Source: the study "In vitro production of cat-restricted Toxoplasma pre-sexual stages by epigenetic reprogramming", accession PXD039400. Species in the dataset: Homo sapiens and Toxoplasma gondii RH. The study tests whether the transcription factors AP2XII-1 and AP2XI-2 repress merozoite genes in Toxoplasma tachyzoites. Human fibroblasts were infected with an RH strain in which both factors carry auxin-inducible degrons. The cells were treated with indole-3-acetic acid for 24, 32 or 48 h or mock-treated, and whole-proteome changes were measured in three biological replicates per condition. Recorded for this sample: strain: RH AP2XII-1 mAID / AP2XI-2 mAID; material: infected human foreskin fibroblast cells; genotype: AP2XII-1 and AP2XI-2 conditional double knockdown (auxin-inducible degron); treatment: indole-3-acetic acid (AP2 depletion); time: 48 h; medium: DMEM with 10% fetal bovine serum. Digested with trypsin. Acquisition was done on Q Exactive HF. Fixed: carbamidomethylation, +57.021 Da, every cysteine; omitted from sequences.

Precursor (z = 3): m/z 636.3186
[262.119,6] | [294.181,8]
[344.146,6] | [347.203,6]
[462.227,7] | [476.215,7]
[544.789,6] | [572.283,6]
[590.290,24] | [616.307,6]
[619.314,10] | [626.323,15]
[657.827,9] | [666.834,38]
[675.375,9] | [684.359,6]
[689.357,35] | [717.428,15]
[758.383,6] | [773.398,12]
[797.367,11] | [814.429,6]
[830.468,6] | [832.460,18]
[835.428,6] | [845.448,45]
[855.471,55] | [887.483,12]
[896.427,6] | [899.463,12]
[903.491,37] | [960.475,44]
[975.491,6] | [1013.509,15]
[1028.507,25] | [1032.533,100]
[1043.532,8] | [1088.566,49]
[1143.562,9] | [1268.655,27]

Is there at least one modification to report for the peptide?
Yes, specifically oxidation on M7.

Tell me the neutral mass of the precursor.
Multiplying (m/z − 1.00728) by 3 gives a neutral mass of 1905.934 Da.

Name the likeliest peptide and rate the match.
VDFNVPM(ox)KDGVVQDATR
Probability correct: 0.99
Other contenders: nothing close

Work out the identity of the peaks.
347.20 y3, 462.23 y4, 476.22 b4, 544.79 y10 2+, 572.28 y5-H2O, 590.29 y5, 657.83 y12-H2O 2+, 666.83 y12 2+, 689.36 y6, 845.45 y8, 960.48 y9, 1088.57 y10, 1268.66 y12-CH4SO

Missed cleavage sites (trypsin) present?
1 altogether: after K8.

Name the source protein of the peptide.
Phosphoglycerate kinase (BN1205_009660, B9QI15, Toxoplasma gondii), residues 24 to 40.

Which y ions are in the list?
y3, y4, y5, y6, y8, y9, y10 and y12.